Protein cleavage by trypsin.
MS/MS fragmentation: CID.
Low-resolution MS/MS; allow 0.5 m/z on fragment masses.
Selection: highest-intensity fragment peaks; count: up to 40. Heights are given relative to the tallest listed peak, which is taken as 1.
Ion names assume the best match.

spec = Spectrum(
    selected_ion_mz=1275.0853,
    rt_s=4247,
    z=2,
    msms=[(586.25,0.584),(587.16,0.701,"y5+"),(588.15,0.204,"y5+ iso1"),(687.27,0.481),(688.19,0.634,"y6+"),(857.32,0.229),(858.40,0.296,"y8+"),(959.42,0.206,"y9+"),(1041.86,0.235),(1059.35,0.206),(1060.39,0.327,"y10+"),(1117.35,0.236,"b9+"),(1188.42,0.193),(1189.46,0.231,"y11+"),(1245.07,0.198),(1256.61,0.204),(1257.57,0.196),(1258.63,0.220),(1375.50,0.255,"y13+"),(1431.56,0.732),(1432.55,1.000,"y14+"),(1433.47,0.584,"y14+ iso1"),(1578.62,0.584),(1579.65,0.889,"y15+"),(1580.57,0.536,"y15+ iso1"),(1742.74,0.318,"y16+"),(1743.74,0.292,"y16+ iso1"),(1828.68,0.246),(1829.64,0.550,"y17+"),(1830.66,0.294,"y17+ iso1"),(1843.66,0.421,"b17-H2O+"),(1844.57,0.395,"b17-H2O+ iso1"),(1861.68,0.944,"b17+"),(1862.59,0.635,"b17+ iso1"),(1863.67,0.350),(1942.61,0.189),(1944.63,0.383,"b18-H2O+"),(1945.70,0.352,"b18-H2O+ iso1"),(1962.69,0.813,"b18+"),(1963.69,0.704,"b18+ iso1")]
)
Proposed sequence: STEEC[Carbamidomethyl]LSYFGVSETTGLTPDQ[Deamidated]VK
ID confidence: 90%
Explained intensity: 72%; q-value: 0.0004; Order taken from the database: S1-L6, V11-S12, G16-L17, P19-K23